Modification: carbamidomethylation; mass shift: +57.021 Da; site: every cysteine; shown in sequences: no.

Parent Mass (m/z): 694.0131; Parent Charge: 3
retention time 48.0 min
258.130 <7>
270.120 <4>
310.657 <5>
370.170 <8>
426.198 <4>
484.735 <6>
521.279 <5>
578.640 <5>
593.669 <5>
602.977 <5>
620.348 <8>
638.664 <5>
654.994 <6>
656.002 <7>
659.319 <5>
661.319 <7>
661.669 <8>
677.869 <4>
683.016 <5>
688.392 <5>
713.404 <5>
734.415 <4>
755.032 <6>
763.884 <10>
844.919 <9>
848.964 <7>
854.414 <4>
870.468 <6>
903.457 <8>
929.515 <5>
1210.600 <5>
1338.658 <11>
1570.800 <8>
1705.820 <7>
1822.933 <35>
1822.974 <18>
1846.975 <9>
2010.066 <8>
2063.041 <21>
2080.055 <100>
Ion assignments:
370.170: y3 +HDV
310.657: y5^2 +HL
484.735: y8^2 +SFN
1210.600: y10 +LE
1338.658: y11 +Q
1822.933: y15
258.130: b2 +AW
870.468: b7
661.319: y11-17^2
903.457: y15-17^2
Ranking:
* AWENLKQLESFNHLHDV (90%)
Modifications: none; Molecular formula: C94H138N26O28; Error: +0.0 ppm; Backbone bonds with an ion: 6 of 16; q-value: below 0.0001; Measured neutral mass: 2079.017 Da; Order not shown by the fragments: A1-W2, E3-K6, L8-E9, S10-N12, H13-L14, H15-V17

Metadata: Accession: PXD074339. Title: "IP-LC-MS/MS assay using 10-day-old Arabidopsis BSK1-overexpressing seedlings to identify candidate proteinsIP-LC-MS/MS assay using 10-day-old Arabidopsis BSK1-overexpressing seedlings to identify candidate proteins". The sample under study is from Arabidopsis thaliana. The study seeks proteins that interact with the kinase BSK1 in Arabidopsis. Recorded for this sample: material: seedlings; time: 10 days; extract: anti-GFP immunoprecipitation. Digestion enzyme: trypsin. Instrument and fragmentation method: timsTOF Pro, CID.